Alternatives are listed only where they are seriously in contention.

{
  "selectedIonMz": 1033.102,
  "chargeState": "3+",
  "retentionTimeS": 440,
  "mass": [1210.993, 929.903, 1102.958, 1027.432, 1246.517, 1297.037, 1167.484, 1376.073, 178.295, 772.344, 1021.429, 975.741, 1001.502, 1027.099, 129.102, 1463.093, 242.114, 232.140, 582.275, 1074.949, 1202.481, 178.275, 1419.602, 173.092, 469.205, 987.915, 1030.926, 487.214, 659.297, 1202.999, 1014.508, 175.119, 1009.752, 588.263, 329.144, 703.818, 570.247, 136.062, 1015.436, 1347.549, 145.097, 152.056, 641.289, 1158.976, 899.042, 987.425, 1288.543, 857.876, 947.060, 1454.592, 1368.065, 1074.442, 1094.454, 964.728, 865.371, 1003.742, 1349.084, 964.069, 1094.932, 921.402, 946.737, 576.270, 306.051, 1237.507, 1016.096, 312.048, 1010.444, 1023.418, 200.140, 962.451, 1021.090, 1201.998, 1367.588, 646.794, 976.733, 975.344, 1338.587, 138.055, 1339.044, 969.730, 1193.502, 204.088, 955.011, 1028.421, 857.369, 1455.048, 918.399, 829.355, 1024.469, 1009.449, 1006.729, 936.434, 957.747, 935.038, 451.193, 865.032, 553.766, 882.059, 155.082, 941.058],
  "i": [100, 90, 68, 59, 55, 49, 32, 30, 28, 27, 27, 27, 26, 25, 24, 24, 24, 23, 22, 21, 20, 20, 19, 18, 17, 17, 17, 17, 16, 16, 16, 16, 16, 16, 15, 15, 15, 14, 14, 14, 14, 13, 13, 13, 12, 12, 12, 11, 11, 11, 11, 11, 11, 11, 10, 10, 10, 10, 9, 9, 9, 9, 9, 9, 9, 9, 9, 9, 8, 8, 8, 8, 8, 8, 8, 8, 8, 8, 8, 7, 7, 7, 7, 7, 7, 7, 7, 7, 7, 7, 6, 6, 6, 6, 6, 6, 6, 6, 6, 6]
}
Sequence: ATSSGTTASEGSSDGSGNHNEGSTGREGTGEGR
Assignment confidence: 99%
Mods: none; Chemical formula: C115H185N43O58; Calculated mass: 3096.2849 Da; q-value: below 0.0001; Organism: Mus musculus; Measured neutral mass: 3096.284 Da; Residues whose order the peaks leave open: A1-T2, G15-S16, S23-E27, G28-E31
Peak labels:
a2	145.097
b2-H2O	155.082
b2	173.092
y1	175.119
y2	232.140
b3-H2O	242.114
b4-H2O	329.144
b6-H2O	487.214
y11 2+	553.766
y6	576.270
y12 2+	582.275
b7-H2O	588.263
y13 2+	646.794
b8-H2O	659.297
y14 2+	703.818
y15 2+	772.344
y16 2+	829.355
y17 2+	857.876
y19-NH3 2+	921.402
y19 2+	929.903
y31 3+	975.741
y20 2+	987.425
parent-H2O 3+	1027.099
parent-NH3 3+	1027.432
y21 2+	1030.926
y22 2+	1074.442
y22 2+ isotope	1074.949
y23-NH3 2+	1094.454
y23 2+	1102.958
y24-NH3 2+	1158.976
y24 2+	1167.484
y25-H2O 2+	1201.998
y25-NH3 2+	1202.481
y25 2+	1210.993
y26-H2O 2+	1237.507
y26 2+	1246.517
y27-NH3 2+	1288.543
y27 2+	1297.037
y28-NH3 2+	1339.044
y28 2+	1347.549
y29 2+	1376.073
y30 2+	1419.602
y31-NH3 2+	1454.592
y31 2+	1463.093

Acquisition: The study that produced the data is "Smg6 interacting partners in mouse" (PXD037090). The sample derives from Mus musculus. Recorded for this sample: material: chromatoid body from testis; genotype: control (Smg6 floxed, Ngn3-Cre negative); extract: DDX4 immunoprecipitation (chromatoid body isolation). Proteins were subjected to digestion with trypsin. Acquired on LTQ Orbitrap Elite with HCD.